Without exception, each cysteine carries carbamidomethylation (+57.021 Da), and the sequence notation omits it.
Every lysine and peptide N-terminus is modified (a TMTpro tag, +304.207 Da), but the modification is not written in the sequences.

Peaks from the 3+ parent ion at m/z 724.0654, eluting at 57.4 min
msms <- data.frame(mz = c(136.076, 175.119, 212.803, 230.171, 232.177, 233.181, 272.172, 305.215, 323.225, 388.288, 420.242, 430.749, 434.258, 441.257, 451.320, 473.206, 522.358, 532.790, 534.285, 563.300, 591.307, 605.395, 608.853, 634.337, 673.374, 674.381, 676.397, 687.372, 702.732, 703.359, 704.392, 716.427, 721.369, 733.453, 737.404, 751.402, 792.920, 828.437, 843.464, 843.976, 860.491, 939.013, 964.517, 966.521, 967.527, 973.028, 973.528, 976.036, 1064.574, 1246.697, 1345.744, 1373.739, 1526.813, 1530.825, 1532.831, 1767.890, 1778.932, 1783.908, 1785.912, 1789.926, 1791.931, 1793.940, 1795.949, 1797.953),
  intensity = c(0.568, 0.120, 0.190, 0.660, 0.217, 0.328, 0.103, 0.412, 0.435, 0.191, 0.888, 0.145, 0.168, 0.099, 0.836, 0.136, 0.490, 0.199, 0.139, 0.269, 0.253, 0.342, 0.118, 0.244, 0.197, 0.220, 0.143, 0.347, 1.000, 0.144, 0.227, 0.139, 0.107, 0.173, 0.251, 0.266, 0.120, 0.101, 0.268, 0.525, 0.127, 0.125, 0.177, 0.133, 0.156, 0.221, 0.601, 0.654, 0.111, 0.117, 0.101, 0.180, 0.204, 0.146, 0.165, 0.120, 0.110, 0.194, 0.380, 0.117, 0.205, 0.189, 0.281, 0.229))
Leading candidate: DNGIRPSSLEQM(ox)AK (confident)
Molecular formula: C79[13C]14H158N22[15N]4O30S | Calculated mass: 2169.1709 Da | Matched intensity: 39% | Bonds covered: 9 of 13 | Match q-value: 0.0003 | Protein: Trifunctional enzyme subunit beta, mitochondrial (Hadhb, Q99JY0) | Protein's organism: Mus musculus | Residues the ladder does not order: P6-E10
Annotation:
ion	m/z
whole tag	305.215
b1+	420.242
b5++	430.749
internal-NGIR	441.257
y1+	451.320
y2+	522.358
b2+	534.285
b3+	591.307
y3-CH4SO+	605.395
a4+	676.397
b10++	687.372
parent-CH4SO+++	702.732
b4+	704.392
y4-CH4SO+	733.453
b11++	751.402
b5-NH3+	843.464
b5+	860.491
y9-CH4SO+	1246.697
a10+	1345.744
b10+	1373.739

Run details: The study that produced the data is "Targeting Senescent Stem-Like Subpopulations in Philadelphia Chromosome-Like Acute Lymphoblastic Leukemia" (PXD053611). The sample analysed here came from Mus musculus. Cleaved with trypsin. Tandem mass spectra were obtained on Q Exactive HF by means of HCD fragmentation.